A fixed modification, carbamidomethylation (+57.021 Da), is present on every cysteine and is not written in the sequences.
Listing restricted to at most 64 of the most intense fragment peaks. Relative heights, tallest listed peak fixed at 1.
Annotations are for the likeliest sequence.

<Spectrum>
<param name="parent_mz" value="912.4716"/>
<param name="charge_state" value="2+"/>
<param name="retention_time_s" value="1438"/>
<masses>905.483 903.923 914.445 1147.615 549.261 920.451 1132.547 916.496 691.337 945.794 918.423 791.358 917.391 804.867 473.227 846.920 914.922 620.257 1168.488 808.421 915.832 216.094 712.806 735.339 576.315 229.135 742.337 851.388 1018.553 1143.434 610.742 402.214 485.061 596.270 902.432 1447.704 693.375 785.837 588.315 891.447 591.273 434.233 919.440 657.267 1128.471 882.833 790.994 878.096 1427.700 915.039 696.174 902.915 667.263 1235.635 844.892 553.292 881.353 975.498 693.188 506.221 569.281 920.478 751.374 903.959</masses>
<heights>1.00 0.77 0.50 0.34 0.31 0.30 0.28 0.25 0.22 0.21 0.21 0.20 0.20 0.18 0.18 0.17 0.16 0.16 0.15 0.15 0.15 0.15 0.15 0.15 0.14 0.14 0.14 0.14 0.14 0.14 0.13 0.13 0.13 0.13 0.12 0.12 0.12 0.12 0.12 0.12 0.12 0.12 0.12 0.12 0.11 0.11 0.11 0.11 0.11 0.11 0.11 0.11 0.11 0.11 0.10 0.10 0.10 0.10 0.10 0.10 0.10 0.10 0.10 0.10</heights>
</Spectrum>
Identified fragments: 808.42 y8, 905.48 y9 +P, 1018.55 y10 +L, 1147.62 y11 +E, 549.26 b4, 919.44 b7 +QEL, 402.21 b3-H2O, 891.45 a7, 903.96 parent-NH3++
Best hit: KYQEQELPPSPPSAPR
Estimated confidence: 90%
Other possibilities: none
Mods: none | Chemical formula: C81H126N22O26 | Monoisotopic mass: 1822.9214 Da | Precursor error: +4.0 ppm | Bond coverage: 5 of 15 | Precursor neutral mass: 1822.929 Da | Stretches of unproven order: K1-E4, P9-R16

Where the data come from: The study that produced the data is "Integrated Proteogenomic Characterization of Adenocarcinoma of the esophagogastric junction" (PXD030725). Source species: Homo sapiens. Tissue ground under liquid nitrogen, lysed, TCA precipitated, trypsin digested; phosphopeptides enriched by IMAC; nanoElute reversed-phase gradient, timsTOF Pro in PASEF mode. Sample conditions: material: esophagogastric junction tissue. Proteolytic enzyme: trypsin.